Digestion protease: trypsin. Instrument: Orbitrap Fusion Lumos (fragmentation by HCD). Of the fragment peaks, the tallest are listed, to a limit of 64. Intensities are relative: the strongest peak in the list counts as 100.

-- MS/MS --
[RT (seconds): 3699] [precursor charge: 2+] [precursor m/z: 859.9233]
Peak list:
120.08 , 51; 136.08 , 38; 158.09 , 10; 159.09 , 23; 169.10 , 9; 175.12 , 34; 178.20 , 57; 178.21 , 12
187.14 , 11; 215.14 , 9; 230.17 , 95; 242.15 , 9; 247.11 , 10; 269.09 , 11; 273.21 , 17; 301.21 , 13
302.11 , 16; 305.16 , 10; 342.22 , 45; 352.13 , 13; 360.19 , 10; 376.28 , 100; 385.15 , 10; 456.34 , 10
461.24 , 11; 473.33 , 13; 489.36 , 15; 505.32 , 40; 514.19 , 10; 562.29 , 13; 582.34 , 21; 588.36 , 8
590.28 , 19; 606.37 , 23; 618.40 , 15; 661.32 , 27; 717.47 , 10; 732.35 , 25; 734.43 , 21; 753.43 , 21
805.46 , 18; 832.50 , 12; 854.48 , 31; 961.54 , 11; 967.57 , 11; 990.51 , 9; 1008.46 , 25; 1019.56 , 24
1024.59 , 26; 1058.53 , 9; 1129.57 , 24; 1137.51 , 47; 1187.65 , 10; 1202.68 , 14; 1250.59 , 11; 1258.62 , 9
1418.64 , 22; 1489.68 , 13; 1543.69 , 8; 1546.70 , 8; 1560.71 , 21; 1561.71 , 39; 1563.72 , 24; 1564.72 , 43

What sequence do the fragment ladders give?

Taking the precursor at m/z 859.9233 with its charge of 2+, we get a neutral mass of 1717.832 Da.

Series: y; read from: C-terminus; start: water plus a proton (19.018):
y1 175.12: +156.10 = R
y(n) 582.34: +407.22 = residues left unassigned
y(n) 1058.53: +476.19 = residues left unassigned
y(n) 1129.57: +71.04 = A
y(n) 1258.62: +129.05 = E
y(n) 1418.64: +160.02 = C(+57.02)
How far from the last y ion to MH+? 300.20 = A with the terminal +229.16

In the b series, reading runs from the N-terminus and begins at a proton (1.007):
b1 301.21: +300.20 = A with the terminal +229.16
b2 461.24: +160.03 = C(+57.02)
b3 590.28: +129.04 = E
b4 661.32: +71.04 = A
b5 732.35: +71.03 = A
b7 1008.46: +276.11 = maybe E + F; order not shown
b8 1137.51: +129.05 = E
b9 1250.59: +113.08 = L/I
Interval from the last b ion to the full peptide (MH+ less H2O): 450.24 = residues left unassigned

The complement of y 175.12 lies 294.14 from b 1250.59: perhaps F + F

Putting the steps together: [TMT6plex]-AC[Carbamidomethyl]EAA{276.11}EL{294.14}R. This is not a full sequence. Each L may be isoleucine.

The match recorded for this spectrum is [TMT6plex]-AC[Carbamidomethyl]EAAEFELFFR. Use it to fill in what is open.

Gap 276.11 -> EF (276.111)
Gap 294.14 -> FF (294.137)
Peptide mass: 1717.834 Da (calculated).

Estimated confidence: high, 99%
Annotation:
120.08	imm. F
158.09	y1-17
175.12	y1
230.17	whole tag
273.21	a1
301.21	b1
305.16	y2-17
461.24	b2
562.29	a3
582.34	y4
590.28	b3
661.32	b4
732.35	b5
1008.46	b7
1058.53	y8
1129.57	y9
1137.51	b8
1250.59	b9
1258.62	y10
1418.64	y11